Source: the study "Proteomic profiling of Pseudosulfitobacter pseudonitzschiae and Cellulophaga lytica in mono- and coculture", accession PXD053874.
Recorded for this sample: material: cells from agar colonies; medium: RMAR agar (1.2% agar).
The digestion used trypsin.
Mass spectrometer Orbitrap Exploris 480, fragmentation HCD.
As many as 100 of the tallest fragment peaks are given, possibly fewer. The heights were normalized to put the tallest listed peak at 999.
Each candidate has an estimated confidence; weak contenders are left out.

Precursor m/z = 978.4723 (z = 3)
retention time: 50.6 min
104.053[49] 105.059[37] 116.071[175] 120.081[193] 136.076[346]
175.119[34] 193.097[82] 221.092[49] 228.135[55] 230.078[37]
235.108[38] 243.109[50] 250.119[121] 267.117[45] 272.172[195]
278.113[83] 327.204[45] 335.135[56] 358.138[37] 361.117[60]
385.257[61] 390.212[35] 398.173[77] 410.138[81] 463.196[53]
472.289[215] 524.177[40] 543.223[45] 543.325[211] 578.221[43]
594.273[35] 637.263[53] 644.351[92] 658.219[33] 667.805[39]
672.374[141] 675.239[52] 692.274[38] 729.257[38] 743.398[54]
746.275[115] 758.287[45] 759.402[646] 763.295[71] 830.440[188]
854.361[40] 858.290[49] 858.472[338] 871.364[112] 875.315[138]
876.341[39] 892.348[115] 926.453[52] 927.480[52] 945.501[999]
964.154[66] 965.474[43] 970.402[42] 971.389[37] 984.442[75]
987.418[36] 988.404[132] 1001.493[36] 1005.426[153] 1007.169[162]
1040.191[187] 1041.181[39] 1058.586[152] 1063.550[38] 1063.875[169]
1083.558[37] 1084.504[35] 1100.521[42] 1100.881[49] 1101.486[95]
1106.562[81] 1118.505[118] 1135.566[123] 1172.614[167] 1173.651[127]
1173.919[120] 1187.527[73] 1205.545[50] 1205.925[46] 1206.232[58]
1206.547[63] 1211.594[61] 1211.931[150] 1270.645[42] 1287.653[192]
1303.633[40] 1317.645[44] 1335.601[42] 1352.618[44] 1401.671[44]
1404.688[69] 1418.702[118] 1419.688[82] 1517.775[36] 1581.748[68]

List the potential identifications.
GYNQDNAEIISFYMDNLSVSEASLRP 90%

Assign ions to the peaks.
104.05	immonium M
116.07	y1
120.08	immonium F
136.08	immonium Y
193.10	a2
221.09	b2
228.14	y4-NH3²⁺
230.08	internal-DN
235.11	internal-SF
243.11	internal-NQ
250.12	internal-YN-CO
272.17	y2
278.11	internal-YN
335.14	b3
358.14	internal-NQD
361.12	internal-MDN
385.26	y3
398.17	internal-SFY
410.14	internal-YMD
463.20	b4
472.29	y4
543.33	y5
578.22	b5
672.37	y6
675.24	b6-NH3
692.27	b6
746.28	b7-NH3
759.40	y7
763.30	b7
858.47	y8
875.32	b8-NH3
892.35	b8
927.48	y9-H2O
945.50	y9
987.42	b9-H2O
988.40	b9-NH3
1005.43	b9
1058.59	y10
1101.49	b10-NH3
1118.51	b10
1172.61	y11
1187.53	b11-H2O
1205.55	b11
1206.55	b11 iso1
1270.65	y12-NH3
1287.65	y12
1335.60	b12-NH3
1352.62	b12
1401.67	y13-NH3
1418.70	y13
1581.75	y14